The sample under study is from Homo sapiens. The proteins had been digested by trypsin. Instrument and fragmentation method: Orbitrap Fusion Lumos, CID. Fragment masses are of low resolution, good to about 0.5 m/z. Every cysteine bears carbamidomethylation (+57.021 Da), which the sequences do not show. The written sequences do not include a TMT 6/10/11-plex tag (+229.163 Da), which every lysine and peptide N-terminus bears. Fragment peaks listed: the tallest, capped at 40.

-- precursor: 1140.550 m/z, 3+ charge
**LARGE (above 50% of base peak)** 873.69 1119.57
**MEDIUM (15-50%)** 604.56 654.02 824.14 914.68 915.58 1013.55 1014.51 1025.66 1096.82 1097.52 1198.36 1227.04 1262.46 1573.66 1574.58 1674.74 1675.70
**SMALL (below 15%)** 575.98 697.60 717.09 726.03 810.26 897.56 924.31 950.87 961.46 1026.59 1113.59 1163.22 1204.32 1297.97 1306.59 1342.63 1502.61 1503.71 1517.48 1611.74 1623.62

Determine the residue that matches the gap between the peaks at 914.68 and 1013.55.
The gap amounts to 98.87; the matching residue is valine (V) at residue mass 99.07.

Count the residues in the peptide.
The peptide has 30 residues.

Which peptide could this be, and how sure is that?
ESTFGYVHGVSGPVVTACDMAGAAM(ox)YELVR (0.90); or ESTFGYVHGVSGPVVTACDM(ox)AGAAMYELVR (0.05)
Too few site-determining ions to place the modification firmly.

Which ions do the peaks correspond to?
- b8²⁺, 575.98
- b9²⁺, 604.56
- b10²⁺, 654.02
- b11²⁺, 697.60
- b12²⁺, 726.03
- b14²⁺, 824.14
- b15²⁺, 873.69
- y7, 897.56
- b6, 914.68
- b16²⁺, 924.31
- b17-H2O²⁺, 950.87
- b7, 1013.55
- b7 13C, 1014.51
- y9, 1025.66
- y9 13C, 1026.59
- y10, 1096.82
- b19²⁺, 1097.52
- b21²⁺, 1198.36
- y23²⁺, 1204.32
- b22²⁺, 1227.04
- b23²⁺, 1262.46
- b24²⁺, 1297.97
- b10, 1306.59
- y12, 1342.63
- y13, 1502.61
- y13 13C, 1503.71
- b27²⁺, 1517.48
- y14, 1573.66
- y14 13C, 1574.58
- b29²⁺, 1623.62
- y15, 1674.74
- y15 13C, 1675.70

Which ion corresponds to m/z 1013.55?
Identity of m/z 1013.55: b7 - the first 7 residues (ESTFGYV), charge 1+.

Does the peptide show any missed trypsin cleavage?
No.